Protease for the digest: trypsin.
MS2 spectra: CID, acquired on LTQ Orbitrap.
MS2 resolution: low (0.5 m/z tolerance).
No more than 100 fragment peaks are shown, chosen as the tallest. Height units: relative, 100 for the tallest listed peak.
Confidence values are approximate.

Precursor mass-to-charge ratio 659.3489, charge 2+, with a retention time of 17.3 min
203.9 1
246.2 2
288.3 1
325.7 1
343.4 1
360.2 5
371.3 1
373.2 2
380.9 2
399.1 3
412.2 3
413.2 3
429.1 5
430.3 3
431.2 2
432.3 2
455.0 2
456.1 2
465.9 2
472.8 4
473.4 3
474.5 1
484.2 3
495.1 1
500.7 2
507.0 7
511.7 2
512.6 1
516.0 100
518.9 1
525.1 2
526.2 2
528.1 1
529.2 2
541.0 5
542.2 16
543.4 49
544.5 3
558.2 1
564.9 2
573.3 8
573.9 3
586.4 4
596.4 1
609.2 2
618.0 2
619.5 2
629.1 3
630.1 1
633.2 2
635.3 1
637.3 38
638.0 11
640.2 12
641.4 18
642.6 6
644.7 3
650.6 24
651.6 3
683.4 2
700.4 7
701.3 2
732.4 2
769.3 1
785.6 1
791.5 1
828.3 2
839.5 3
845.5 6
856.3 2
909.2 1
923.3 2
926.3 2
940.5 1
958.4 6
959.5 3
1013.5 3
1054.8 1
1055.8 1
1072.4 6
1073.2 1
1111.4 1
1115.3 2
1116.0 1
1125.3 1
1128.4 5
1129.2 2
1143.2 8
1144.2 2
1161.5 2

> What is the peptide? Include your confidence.
TADSSRNLLNAR
How sure: 99%

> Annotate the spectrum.
360.2	y3
456.1	y4-NH3
473.4	y4
474.5	y4 13C
516.0	y9++
573.3	y10++
586.4	y5
650.6	precursor-H2O++
700.4	y6
701.3	y6 13C
839.5	y7-NH3
845.5	b8
856.3	y7
958.4	b9
959.5	b9 13C
1013.5	y9-NH3
1072.4	b10
1143.2	b11
1144.2	b11 13C

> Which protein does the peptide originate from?
DNA-directed RNA polymerase subunit beta (rpoB, A0A2T5IJE2), residues 252 to 263.

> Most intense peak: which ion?
m/z 516.0: y9++, the last 9 residues (SSRNLLNAR), charge 2+.

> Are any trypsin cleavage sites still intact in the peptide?
After R6; 1 in total.